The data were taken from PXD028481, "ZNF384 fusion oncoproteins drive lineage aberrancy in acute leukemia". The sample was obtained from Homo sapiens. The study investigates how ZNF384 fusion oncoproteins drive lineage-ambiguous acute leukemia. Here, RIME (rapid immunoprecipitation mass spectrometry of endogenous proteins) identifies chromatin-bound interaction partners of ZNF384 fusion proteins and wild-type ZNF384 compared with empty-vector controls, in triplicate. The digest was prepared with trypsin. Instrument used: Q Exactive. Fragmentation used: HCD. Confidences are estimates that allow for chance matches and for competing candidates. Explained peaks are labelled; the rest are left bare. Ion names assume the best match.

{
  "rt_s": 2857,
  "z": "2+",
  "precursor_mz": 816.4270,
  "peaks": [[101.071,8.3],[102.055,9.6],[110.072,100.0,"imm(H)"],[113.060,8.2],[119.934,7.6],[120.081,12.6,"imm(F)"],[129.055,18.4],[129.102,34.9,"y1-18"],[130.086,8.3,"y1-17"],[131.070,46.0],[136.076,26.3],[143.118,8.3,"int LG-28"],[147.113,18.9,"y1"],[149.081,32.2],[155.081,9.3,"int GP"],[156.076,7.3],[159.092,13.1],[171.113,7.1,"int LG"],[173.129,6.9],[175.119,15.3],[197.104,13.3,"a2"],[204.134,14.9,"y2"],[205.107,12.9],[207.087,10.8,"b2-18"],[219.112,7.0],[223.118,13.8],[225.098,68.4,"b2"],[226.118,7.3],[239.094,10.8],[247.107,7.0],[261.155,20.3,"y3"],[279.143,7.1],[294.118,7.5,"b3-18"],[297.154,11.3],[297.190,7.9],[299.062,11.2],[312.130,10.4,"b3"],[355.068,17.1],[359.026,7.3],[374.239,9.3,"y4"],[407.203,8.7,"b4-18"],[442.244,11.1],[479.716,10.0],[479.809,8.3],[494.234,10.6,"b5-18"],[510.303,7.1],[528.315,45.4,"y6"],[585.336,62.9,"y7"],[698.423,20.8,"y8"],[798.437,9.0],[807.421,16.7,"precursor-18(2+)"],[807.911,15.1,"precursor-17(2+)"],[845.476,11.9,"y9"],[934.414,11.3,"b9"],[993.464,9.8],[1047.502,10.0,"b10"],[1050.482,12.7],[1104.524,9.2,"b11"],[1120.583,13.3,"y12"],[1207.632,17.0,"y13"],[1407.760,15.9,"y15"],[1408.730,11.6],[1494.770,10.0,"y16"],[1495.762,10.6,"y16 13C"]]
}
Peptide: HSSLSSSTFLGPGLGGK
Reliability: very strong
Modifications: none
Molecular formula: C71H114N20O24
Theoretical neutral mass: 1630.8315 Da
Precursor error: +4.9 ppm
Protein: Transcription factor E2-alpha (TCF3, P15923)
Position in protein: 85-101
Termini: one end was not made by the enzyme